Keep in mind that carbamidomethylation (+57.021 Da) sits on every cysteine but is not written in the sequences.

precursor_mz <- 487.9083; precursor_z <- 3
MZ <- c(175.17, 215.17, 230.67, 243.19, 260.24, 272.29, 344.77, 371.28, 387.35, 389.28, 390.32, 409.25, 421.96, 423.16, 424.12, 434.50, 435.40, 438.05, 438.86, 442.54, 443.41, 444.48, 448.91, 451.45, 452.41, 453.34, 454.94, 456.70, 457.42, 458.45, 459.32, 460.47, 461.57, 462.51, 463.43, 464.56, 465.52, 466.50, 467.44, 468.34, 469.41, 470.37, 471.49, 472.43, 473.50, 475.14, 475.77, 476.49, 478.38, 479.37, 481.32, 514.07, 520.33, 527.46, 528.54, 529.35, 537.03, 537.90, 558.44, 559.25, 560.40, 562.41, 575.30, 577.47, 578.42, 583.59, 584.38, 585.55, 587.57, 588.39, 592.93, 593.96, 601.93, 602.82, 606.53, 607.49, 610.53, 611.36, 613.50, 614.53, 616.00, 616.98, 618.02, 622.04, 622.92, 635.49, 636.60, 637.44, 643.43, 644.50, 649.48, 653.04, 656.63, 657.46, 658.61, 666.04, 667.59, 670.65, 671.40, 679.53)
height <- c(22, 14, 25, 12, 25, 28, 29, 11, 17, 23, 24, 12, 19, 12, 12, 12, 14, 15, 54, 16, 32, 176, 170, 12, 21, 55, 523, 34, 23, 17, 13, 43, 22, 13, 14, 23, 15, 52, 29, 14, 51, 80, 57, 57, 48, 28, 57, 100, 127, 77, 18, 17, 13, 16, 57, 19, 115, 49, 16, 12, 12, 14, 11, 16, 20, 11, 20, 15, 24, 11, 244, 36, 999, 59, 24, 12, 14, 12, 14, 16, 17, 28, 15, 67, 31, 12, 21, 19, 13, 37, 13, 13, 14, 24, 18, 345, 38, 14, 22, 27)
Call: MKEQQELDRER (99%)
Formula: C58H100N20O22S; Monoisotopic mass: 1460.7042 Da; Matched intensity: 38%; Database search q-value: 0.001; Residues the ladder does not order: Q4-E10
Fragment ions:
| m/z | ion |
|---|---|
| 175.17 | y1 |
| 260.24 | b2 |
| 389.28 | b3 |
| 444.48 | b7++ or y10+++ |
| 537.03 | y8++ |
| 592.93 | y9-H2O++ |
| 601.93 | y9++ |
| 666.04 | y10++ |

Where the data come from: The sample was taken from Magallana gigas. Peptides were produced with trypsin as the protease. Fragment masses are of low resolution, good to about 0.5 m/z.